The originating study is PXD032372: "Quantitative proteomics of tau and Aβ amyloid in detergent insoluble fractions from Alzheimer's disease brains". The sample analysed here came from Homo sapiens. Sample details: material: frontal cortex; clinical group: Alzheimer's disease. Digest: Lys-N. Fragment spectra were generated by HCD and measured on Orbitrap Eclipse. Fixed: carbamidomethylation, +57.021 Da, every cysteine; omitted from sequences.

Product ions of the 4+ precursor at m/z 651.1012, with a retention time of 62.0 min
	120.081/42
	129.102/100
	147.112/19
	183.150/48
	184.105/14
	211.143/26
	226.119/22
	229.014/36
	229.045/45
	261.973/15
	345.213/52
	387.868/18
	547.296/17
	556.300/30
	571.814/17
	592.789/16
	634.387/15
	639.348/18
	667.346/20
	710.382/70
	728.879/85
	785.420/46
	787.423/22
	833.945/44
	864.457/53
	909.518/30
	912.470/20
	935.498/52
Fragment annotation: 147.112 = y1, 345.213 = y3, 909.518 = y8, 728.879 = y13²⁺, 785.420 = y14²⁺, 833.945 = y15²⁺, 556.300 = y15³⁺, 639.348 = b6, 710.382 = b7, 864.457 = b9, 935.498 = b10, 129.102 = y1-H2O, 183.150 = int. PI-CO, 211.143 = int. PI, 226.119 = int. GAP, 120.081 = imm(F)
Sequence: KPNIEGAPGAPIGNTFQHVQSLPTK [90%]
Mass error: +1.8 ppm
Backbone bonds with an ion: 9 of 24
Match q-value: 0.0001
Source protein: Protein transport protein Sec31A (SEC31A, O94979)
Residues: 1081-1105
Order not shown by the fragments: K1-G6, P8-G9, G13-Q17, H18-L22, P23-T24